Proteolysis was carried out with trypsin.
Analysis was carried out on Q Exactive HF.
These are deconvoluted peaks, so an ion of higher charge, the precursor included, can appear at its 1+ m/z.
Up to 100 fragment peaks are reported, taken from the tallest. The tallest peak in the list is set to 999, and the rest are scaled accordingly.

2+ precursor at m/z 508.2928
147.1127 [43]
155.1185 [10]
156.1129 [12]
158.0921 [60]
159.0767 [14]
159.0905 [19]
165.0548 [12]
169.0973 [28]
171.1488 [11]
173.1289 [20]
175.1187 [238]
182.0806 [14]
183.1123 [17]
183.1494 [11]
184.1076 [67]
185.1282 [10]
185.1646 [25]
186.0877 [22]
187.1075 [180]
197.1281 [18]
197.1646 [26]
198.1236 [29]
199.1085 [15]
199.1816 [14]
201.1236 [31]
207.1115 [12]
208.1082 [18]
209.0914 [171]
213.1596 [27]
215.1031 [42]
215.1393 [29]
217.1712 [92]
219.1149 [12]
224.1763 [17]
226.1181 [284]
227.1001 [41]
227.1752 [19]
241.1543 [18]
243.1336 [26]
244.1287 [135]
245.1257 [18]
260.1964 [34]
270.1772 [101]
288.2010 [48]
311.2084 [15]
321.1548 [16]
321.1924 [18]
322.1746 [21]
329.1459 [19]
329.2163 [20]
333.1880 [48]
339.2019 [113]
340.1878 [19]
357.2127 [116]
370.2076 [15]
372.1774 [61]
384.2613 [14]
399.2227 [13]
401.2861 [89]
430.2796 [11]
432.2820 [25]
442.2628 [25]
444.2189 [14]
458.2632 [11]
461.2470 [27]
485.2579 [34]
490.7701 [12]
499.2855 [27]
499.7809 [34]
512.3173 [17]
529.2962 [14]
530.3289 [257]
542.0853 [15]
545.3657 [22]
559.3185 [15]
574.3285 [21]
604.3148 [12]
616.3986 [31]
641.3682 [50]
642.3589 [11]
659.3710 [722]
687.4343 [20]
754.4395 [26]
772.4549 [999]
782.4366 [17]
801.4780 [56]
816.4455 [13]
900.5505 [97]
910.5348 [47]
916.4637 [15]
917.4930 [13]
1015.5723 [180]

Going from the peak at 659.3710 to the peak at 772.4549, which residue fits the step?
The gap amounts to 113.0839; the matching residue is leucine or isoleucine (L/I) at residue mass 113.0841.

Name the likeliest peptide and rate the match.
DKLEEILR
ID confidence: 0.95

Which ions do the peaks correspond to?
158.0921	y1-NH3
175.1187	y1
199.1816	internal IL-CO
215.1393	internal LE-CO
226.1181	b2-H2O
227.1001	b2-NH3
227.1752	internal IL
243.1336	internal LE
244.1287	b2
288.2010	y2
329.2163	a3
339.2019	b3-H2O
340.1878	b3-NH3
357.2127	b3
372.1774	internal LEE
384.2613	y3-NH3
401.2861	y3
442.2628	y7-NH3^2
485.2579	internal LEEI
499.2855	prec-H2O^2
499.7809	prec-NH3^2
512.3173	y4-H2O
530.3289	y4
659.3710	y5
754.4395	y6-H2O
772.4549	y6
900.5505	y7
1015.5723	prec

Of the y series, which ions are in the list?
y1, y2, y3, y4, y5, y6 and y7.

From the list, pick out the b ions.
b2 and b3.

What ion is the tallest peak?
m/z 772.4549 is due to y6, that is, the last 6 residues (LEEILR), charge 1+.